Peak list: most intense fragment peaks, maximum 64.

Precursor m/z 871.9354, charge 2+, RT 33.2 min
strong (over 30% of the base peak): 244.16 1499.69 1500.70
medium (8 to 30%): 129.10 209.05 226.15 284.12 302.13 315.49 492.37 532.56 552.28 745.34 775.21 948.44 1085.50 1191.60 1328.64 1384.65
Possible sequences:
1) EATLHYLTRPSDDPK (confidence 0.90)
Modifications: none
Calculated mass: 1741.8635 Da
From protein: Uncharacterized protein (NITMOv2_3779, A0A0K2GGT6)
Protein positions: 71-85
Organism: Nitrospira moscoviensis
Precursor neutral mass: 1741.856 Da
Stretches of unproven order: E1-T3, Y6-D13, P14-K15
Interpreted peaks:
y2 244.16
b13 isotope 1500.70
b13 1499.69
b3-H2O 284.12
y2-H2O 226.15
b5 552.28
y10 1191.60
y11 1328.64
b3 302.13
y1-H2O 129.10

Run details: Species sampled: Nitrospira moscoviensis. Recorded for this sample: run type: fraction series; strain: M-1; genome: NZ_CP011801.1; material: cells; medium: NOB mineral salts medium with nitrite; setting: membrane bioreactor, steady state; extract: soluble protein fraction, high pH reversed-phase fractionated; fraction: high pH fraction 3. The protease used was trypsin. Data acquired on Q Exactive.